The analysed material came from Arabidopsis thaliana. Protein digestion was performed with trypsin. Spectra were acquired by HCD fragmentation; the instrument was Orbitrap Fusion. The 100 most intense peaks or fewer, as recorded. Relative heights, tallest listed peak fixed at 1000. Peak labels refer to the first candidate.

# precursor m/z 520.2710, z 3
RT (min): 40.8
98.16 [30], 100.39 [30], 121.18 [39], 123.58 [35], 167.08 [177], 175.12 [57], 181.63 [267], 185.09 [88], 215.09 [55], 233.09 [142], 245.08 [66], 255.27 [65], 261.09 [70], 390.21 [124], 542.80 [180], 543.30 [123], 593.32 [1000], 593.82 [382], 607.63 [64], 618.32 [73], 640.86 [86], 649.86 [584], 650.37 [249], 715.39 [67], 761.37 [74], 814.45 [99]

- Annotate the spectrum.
  y1+ +R: 175.12
y3+ +QS: 390.21
y5+ +ID: 618.32
y7+ +PV: 814.45
y9++ +NR: 542.80
y10++ +T: 593.32
y11++ +I: 649.86
y12++ +M: 715.39
b2+ +EM: 261.09
y11-H2O++: 640.86
a2+: 233.09
y9++ 13C: 543.30
y10++ 13C: 593.82
y11++ 13C: 650.37

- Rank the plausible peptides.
  EMITNRPVIDQSR - firm

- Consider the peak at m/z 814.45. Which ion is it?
  Ion: y7+. m/z: 814.45. Corresponds to the last 7 residues (PVIDQSR), charge 1+.

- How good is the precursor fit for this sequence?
  Referenced to the computed m/z of 520.2717, the error is -1.4 ppm.

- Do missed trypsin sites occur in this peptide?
  It has none.